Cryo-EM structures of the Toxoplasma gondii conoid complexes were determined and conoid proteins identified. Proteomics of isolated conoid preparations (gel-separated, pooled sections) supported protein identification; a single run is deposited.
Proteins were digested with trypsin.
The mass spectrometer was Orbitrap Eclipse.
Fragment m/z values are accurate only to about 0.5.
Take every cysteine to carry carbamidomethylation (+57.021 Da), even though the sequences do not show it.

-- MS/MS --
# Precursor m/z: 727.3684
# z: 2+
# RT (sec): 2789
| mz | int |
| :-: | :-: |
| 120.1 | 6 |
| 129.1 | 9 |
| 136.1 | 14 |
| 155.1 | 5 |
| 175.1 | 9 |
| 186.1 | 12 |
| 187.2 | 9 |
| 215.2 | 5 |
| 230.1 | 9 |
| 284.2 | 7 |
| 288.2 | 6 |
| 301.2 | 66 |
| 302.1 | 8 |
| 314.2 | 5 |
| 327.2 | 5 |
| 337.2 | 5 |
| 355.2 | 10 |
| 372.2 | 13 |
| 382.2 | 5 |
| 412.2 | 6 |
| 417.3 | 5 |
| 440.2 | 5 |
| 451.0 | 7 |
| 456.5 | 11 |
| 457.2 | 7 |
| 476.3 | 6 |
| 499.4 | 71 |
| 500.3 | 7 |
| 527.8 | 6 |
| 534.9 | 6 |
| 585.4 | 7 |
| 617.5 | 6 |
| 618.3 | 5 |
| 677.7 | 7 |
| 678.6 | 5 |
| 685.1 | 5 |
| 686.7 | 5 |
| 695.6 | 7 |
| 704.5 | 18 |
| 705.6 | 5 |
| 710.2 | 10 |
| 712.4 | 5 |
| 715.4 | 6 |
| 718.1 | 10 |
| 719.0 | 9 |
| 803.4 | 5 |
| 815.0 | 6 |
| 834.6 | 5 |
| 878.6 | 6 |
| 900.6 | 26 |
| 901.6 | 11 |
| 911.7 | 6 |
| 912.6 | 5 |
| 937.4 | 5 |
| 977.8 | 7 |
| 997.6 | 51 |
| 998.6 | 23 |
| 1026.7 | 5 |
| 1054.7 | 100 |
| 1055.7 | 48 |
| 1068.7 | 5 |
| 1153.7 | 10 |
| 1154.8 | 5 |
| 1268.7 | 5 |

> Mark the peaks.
{"175.1": "y1 +R", "288.2": "y2 +L", "417.3": "y3 +E", "617.5": "y5 +AE", "704.5": "y6 +S", "803.4": "y7 +V", "900.6": "y8 +P", "451.0": "y8^2", "997.6": "y9 +P", "499.4": "y9^2", "1054.7": "y10 +G", "527.8": "y10^2", "1153.7": "y11 +V", "1268.7": "y12 +D", "186.1": "b2 +AN", "301.2": "b3 +D", "457.2": "b5 +VG", "284.2": "b3-17", "382.2": "b4-18", "440.2": "b5-17", "372.2": "a4", "705.6": "y6+i", "901.6": "y8+i", "998.6": "y9+i", "1055.7": "y10+i", "1154.8": "y11+i"}

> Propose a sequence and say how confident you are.
ANDVGPPVSAEELR
Reliability: 99%

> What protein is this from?
Leucine rich repeat-containing protein (TGME49_283860, S8GQV9), residues 511 to 524.

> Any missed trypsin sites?
Count: 0.

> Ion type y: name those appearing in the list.
y1, y2, y3, y5, y6, y7, y8, y9, y10, y11 and y12.